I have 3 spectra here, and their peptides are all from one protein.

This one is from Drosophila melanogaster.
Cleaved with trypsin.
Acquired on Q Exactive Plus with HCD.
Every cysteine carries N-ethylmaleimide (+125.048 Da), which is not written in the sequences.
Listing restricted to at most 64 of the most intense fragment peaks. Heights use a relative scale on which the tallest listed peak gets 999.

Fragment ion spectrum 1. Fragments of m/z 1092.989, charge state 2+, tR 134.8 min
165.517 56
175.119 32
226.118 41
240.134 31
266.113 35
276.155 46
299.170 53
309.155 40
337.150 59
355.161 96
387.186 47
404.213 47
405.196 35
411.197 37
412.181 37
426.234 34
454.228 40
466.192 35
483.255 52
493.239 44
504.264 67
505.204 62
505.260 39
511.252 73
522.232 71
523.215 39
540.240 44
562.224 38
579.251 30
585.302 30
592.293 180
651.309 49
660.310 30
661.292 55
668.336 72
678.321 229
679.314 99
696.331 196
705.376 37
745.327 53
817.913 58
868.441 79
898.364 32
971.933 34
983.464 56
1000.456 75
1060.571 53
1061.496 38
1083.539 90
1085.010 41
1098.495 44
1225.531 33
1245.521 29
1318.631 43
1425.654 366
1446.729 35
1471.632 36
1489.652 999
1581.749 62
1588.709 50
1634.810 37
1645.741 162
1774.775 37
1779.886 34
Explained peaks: y2+ +EK = 276.155, y3+ +Q = 404.213, y4+ +T = 505.260, y5+ +S = 592.293, y6+ +I = 705.376, y7+ +Y = 868.441, y8+ +D = 983.464, y9+ +D = 1098.495, y10+ +M[Oxidation] = 1245.521, y12+ +PF = 1489.652, y12++ = 745.327, y13+ +V = 1588.709, y14+ +G = 1645.741, y15+ +E = 1774.775, y17++ +PA = 971.933, y18++ +G = 1000.456, b5+ = 411.197, b6+ +E = 540.240, b8+ +GV = 696.331, y3-NH3+ = 387.186, y12-CH4SO+ = 1425.654, y12-H2O+ = 1471.632, y14-CH4SO+ = 1581.749, b6-H2O+ = 522.232, b6-NH3+ = 523.215, b7-H2O+ = 579.251, b8-H2O+ = 678.321, a8+ = 668.336, internal GPA = 226.118, internal GPAE = 355.161, internal PAEGV = 454.228
Candidates: {"GQGPAEGVPFM[Oxidation]DDYISTQEK": "very high"}

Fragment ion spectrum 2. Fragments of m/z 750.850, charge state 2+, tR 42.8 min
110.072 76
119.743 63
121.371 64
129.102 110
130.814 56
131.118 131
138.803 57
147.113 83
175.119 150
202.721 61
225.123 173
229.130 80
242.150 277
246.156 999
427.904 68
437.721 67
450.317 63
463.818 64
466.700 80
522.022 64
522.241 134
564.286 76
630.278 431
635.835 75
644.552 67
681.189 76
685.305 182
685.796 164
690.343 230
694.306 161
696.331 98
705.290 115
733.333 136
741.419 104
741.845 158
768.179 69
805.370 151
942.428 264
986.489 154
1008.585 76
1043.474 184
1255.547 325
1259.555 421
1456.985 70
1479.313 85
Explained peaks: y1+ +R = 175.119, y2+ +A = 246.156, y6+ = 690.343, y7+ +D = 805.370, y8+ +H = 942.428, y9+ +T = 1043.474, y9++ = 522.241, y11+ +SE = 1259.555, y11++ = 630.278, y12++ +Q = 694.306, b2+ +IQ = 242.150, b6+ = 696.331, b11+ = 1255.547, y2-NH3+ = 229.130, y12-H2O++ = 685.305, y12-NH3++ = 685.796, b2-NH3+ = 225.123, p-H2O++ = 741.845, immonium H = 110.072
Candidates: {"IQSETHDSIEDAR": "very high"}

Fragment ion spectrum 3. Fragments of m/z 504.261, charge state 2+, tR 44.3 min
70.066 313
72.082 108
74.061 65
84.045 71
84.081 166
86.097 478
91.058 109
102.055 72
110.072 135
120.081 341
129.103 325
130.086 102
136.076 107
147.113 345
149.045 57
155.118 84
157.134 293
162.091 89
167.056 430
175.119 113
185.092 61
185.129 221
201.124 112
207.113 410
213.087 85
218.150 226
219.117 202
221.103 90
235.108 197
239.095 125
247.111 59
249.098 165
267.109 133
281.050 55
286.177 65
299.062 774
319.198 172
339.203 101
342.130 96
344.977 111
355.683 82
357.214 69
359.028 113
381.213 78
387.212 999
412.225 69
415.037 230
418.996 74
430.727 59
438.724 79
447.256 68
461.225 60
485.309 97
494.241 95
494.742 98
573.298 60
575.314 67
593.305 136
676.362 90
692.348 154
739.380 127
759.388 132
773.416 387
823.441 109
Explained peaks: y1+ +K = 147.113, y5+ = 575.314, y6+ +T = 676.362, y7+ +P = 773.416, y7++ = 387.212, y8++ +S = 430.727, b2+ +FS = 235.108, y1-H2O+ = 129.103, y1-NH3+ = 130.086, a2+ = 207.113, immonium P = 70.066, immonium V = 72.082, immonium T = 74.061, immonium Q-NH3 = 84.045, immonium K-NH3 = 84.081, immonium F = 120.081
Candidates: {"FSPTNQSVK": "very high"}

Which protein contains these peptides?
PAN2-PAN3 deadenylation complex catalytic subunit PAN2 (PAN2, A1Z7K9).

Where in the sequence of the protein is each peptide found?
FSPTNQSVK (744-752), GQGPAEGVPFMDDYISTQEK (1076-1095), IQSETHDSIEDAR (1190-1202).

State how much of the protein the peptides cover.
42 out of 1241 residues (3%).